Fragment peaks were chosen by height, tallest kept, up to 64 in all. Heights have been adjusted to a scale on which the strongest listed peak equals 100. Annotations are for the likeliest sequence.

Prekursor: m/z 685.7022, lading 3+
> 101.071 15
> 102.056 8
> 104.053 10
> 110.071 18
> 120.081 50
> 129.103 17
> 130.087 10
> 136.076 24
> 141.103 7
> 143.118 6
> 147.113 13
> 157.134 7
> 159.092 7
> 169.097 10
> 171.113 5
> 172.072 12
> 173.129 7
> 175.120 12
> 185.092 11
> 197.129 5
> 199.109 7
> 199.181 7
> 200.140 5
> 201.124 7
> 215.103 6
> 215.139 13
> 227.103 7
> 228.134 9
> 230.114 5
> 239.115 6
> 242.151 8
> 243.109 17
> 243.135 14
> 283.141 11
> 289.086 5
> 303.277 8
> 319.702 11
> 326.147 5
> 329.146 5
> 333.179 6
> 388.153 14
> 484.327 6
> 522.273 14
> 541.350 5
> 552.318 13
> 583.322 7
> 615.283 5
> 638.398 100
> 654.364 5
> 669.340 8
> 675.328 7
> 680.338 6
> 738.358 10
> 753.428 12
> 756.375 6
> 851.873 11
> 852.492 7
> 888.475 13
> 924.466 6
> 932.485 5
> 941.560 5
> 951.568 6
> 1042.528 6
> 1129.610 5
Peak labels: 175.120 y1 +R | 484.327 y4 +PVL | 541.350 y5 +G | 638.398 y6 +P | 319.702 y6++ | 753.428 y7 +D | 852.492 y8 +V | 951.568 y9 +V | 172.072 b2 +GN | 243.109 b3 +A | 101.071 Imm-Q | 102.056 Imm-E | 136.076 Imm-Y
Assignment: GNALQYETVQVVDPGPVLR - very high
Modified residues: none | Precursor error: +2.5 ppm | Backbone bonds with an ion: 9 of 18 | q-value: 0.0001 | Source protein: Plexin-A4 (PLXNA4, Q9HCM2) | Position in protein: 465-483 | Precursor neutral mass: 2054.085 Da
Further peaks fit a co-eluting peptide: HTSPVFSPANPESSMEDC(+57.02)LAHLGEK (4+, m/z 685.82): 147.113 y1 | 239.115 b2 | 326.147 b3 | 333.179 y3 | 583.322 y5 | 669.340 b6 | 924.466 b9

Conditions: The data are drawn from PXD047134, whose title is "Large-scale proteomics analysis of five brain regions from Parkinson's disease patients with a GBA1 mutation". The sample comes from Homo sapiens. The sample: material: brain tissue; clinical group: idiopathic Parkinson's disease. Cleavage enzyme: trypsin. The mass spectrometer used was Q Exactive HF, with HCD as the fragmentation method.